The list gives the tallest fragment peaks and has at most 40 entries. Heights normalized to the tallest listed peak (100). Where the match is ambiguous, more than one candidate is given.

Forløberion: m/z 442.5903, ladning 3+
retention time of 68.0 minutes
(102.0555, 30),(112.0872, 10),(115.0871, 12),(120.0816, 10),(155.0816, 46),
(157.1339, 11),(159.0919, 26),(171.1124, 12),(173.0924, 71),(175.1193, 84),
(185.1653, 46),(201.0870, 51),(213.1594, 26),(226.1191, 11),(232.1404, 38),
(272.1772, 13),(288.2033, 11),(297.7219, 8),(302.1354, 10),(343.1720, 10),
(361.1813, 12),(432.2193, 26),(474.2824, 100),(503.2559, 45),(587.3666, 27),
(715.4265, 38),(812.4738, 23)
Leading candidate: IVAETPGAIWIR
Probability: 0.99
Not ruled out: -
PTMs: none
Chemical formula: C62H100N16O16
Calculated mass: 1324.7503 Da
Precursor error: -0.9 ppm
Share of listed intensity explained: 77%
Measured neutral mass: 1324.749 Da
Order not fixed by the main ion series: I1-V2, A3-T5, G7-A8
Peak identities: y1 (175.1193); y2 (288.2033); y3 (474.2824); y4 (587.3666); y6 (715.4265); y7 (812.4738); b2 (213.1594); a2 (185.1653); int. PG (155.0816); int. VA (171.1124); int. AE-CO (173.0924); int. AE (201.0870); int. PGA (226.1191); int. AET (302.1354); imm(E) (102.0555); imm(R-NH3) (112.0872); imm(W) (159.0919)

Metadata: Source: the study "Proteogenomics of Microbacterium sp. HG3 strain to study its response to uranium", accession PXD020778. Source species: Microbacterium sp. Recorded for this sample: strain: HG3. Digest: trypsin. Acquisition instrument: Q Exactive HF.